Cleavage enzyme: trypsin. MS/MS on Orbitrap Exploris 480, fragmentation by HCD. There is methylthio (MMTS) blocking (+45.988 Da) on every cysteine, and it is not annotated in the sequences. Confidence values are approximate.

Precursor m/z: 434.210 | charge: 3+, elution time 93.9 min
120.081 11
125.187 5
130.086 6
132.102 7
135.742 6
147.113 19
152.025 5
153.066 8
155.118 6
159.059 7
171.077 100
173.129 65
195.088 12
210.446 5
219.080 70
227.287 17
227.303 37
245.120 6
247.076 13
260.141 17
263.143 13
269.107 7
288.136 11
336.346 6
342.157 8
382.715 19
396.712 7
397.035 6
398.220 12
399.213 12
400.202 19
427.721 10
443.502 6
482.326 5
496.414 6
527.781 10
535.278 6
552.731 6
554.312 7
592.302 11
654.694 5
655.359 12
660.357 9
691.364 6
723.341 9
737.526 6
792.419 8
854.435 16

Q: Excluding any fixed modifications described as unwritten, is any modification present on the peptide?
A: None.

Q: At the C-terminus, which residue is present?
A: Leucine or isoleucine, written L/I.

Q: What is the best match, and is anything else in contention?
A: DMTVGHFIHML
Confidence in the match: 99%

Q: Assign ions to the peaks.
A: 120.081 -> immonium F, 132.102 -> y1, 219.080 -> a2, 247.076 -> b2, 263.143 -> y2, 342.157 -> int(GHF), 398.220 -> int(HFI), 399.213 -> y6²⁺, 400.202 -> y3, 427.721 -> y7²⁺, 527.781 -> y9²⁺, 535.278 -> int(HFIH), 660.357 -> y5, 854.435 -> y7

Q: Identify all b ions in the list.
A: b2.